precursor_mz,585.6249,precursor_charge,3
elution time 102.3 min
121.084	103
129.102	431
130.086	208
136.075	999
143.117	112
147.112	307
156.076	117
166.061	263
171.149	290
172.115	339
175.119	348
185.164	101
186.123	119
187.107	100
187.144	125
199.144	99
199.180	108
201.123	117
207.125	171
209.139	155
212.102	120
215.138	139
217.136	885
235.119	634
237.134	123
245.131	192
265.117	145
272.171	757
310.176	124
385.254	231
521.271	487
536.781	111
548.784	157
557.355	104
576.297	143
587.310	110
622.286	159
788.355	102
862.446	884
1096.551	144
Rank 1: MLEGLDPHPMLPNYK
How sure: 0.90
Error: -0.2 ppm
Intensity explained: 57%
Bonds covered: 6 of 14
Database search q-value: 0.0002
Protein: DNA topoisomerase 2-beta (Top2b, Q64511)
Organism: Mus musculus
Residues the ladder does not order: M1-L2, E3-D6, P7-H8, P9-L11, P12-N13
Fragment annotation:
121.084	103 unknown
129.102	431 y1-H2O
130.086	208 y1-NH3
136.075	999 immonium Y
143.117	112 unknown
147.112	307 y1
156.076	117 unknown
166.061	263 unknown
171.149	290 unknown
172.115	339 unknown
175.119	348 unknown
185.164	101 unknown
186.123	119 unknown
187.107	100 unknown
187.144	125 unknown
199.144	99 unknown
199.180	108 unknown
201.123	117 unknown
207.125	171 internal PH-CO
209.139	155 unknown
212.102	120 internal PN
215.138	139 unknown
217.136	885 a2
235.119	634 internal PH
237.134	123 unknown
245.131	192 b2
265.117	145 unknown
272.171	757 unknown
310.176	124 y2
385.254	231 unknown
521.271	487 y4
536.781	111 unknown
548.784	157 y9^2
557.355	104 unknown
576.297	143 internal PHPML
587.310	110 unknown
622.286	159 unknown
788.355	102 unknown
862.446	884 y7
1096.551	144 y9

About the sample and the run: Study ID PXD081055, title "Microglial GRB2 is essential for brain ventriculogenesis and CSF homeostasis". Species: Mus musculus. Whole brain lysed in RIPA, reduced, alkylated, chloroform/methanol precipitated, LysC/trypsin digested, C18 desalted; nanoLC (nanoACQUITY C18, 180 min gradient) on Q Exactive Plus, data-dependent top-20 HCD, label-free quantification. Sample conditions: material: whole brain; genotype: microglia-specific Grb2 knockout (Cx3cr1-Cre Grb2 fl/fl); health: hydrocephalus. The proteins had been digested by trypsin. MS2 spectra: HCD, acquired on Q Exactive Plus.